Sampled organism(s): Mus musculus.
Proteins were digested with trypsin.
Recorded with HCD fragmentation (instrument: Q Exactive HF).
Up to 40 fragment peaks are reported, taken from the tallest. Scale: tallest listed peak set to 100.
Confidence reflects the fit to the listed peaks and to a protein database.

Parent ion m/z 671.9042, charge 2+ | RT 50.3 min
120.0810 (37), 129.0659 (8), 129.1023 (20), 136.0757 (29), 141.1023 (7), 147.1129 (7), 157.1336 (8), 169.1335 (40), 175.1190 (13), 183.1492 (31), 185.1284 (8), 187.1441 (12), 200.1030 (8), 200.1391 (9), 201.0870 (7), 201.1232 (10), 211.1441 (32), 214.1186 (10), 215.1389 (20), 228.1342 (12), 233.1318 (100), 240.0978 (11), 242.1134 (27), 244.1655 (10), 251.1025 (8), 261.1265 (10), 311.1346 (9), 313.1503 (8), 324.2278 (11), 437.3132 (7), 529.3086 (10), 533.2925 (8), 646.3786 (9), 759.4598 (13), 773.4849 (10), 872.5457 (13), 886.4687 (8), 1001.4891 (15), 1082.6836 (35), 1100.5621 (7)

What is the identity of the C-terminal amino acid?
Lysine, i.e. K.

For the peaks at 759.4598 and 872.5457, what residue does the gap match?
It works out to 113.0859, which fits leucine or isoleucine (L/I) (residue mass 113.0841).

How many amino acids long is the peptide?
It contains 12 residues.

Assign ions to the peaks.
- 129.1023: y1-H2O+
- 147.1129: y1+
- 233.1318: a2+
- 244.1655: y2+
- 261.1265: b2+
- 324.2278: int IPL
- 437.3132: int IPLI
- 533.2925: y5+
- 646.3786: y6+
- 759.4598: y7+
- 872.5457: y8+
- 1082.6836: y10+

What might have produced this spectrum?
M(ox)IPLILLTTSPK
Assignment confidence: near certain

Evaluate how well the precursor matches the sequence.
The calculated m/z comes out at 671.9044, for an error of -0.2 ppm.

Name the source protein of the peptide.
NADH-ubiquinone oxidoreductase chain 4 (Mtnd4, P03911), residues 441 to 452; it is shared, with other genes numbering 1.